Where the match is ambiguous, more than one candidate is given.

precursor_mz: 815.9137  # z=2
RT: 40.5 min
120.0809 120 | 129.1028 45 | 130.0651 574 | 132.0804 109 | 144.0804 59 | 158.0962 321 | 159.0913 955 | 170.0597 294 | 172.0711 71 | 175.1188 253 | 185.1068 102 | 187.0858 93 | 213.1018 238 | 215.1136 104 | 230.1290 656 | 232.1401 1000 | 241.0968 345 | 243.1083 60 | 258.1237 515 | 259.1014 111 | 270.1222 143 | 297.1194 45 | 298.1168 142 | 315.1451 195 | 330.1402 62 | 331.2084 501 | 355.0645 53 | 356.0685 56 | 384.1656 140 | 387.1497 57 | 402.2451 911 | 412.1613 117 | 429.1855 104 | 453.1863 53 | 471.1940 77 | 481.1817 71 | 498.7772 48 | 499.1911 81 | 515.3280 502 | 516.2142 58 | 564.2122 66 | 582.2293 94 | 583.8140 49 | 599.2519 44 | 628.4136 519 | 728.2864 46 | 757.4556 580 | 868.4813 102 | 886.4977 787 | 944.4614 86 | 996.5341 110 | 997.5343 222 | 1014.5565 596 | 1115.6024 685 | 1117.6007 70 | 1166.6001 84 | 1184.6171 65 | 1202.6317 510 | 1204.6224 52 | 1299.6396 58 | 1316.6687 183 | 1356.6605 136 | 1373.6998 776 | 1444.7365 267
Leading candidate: WAGNSTQEELLAVGR (confident)
PTMs: none
Theoretical neutral mass: 1629.8111 Da
Explained intensity: 75%
Bond coverage: 14 of 14
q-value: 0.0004
Order not fixed by the main ion series: none
Fragment assignments: {"y2": 232.1401, "imm. W": 159.0913, "y4": 402.2451, "y8": 886.4977, "y13": 1373.6998, "y10": 1115.6024, "a2": 230.1290, "y9": 1014.5565, "y7": 757.4556, "y6": 628.4136, "b2": 258.1237, "y11": 1202.6317, "y5": 515.3280, "y3": 331.2084, "y14": 1444.7365, "y1": 175.1188, "y9-NH3": 997.5343, "b3": 315.1451, "y12": 1316.6687, "b4-NH3": 412.1613, "GNS internal": 259.1014, "y2-NH3": 215.1136, "b4": 429.1855, "y8-H2O": 868.4813, "b5-NH3": 499.1911, "GN internal": 172.0711, "y11-H2O": 1184.6171, "AGNS internal": 330.1402, "AGN internal": 243.1083, "b5": 516.2142, "QEE internal": 387.1497, "y9-H2O++": 498.7772, "b6-H2O": 599.2519}

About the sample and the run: Proteolysis was carried out with trypsin. Instrument used: Q Exactive. Fragmentation used: HCD.